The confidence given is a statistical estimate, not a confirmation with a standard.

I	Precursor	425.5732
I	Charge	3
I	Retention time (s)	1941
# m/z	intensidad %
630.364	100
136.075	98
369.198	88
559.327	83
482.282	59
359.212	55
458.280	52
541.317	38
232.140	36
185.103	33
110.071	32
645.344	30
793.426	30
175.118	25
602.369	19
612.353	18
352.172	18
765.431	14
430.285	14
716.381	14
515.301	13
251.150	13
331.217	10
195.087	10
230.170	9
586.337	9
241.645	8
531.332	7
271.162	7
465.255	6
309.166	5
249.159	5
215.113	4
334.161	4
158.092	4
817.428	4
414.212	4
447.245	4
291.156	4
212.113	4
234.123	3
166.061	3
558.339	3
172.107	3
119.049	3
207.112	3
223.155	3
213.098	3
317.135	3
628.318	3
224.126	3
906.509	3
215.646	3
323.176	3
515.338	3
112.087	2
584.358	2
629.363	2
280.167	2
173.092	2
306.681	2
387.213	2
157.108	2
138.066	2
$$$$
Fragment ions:
110.071 H immonium
112.087 R-NH3 immonium
136.075 Y immonium
157.108 y1-H2O
158.092 y1-NH3
173.092 TA internal
175.118 y1
185.103 y3²⁺
195.087 HG internal
215.113 y2-NH3
223.155 LH-CO internal
230.170 intact tag
232.140 y2
241.645 y4²⁺
251.150 LH internal
323.176 y5²⁺
331.217 a1
352.172 y3-NH3
359.212 b1
369.198 y3
414.212 YLH internal
430.285 a2
458.280 b2
465.255 y4-NH3
482.282 y4
531.332 a3
541.317 b3-H2O
559.327 b3
602.369 a4
612.353 b4-H2O
628.318 y5-NH3
630.364 b4
645.344 y5
716.381 y6
765.431 a5
793.426 b5
817.428 y7
906.509 b6
Peptide call: (tmt)-EVTAYLHGR [high, 99%]
Formula: C54[13C]4H92N15[15N]O16; Precursor mass error: -0.3 ppm; Matched intensity: 91%; Bond coverage: 8 of 8; From protein: Alanine--glyoxylate aminotransferase (AGXT, P41689); Measured neutral mass: 1273.698 Da

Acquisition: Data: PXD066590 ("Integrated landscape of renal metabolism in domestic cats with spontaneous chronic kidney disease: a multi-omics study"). The sample was sourced from Felis catus. Recorded for this sample: material: kidney cortex. Digest: trypsin. Instrument used: Orbitrap Fusion Lumos.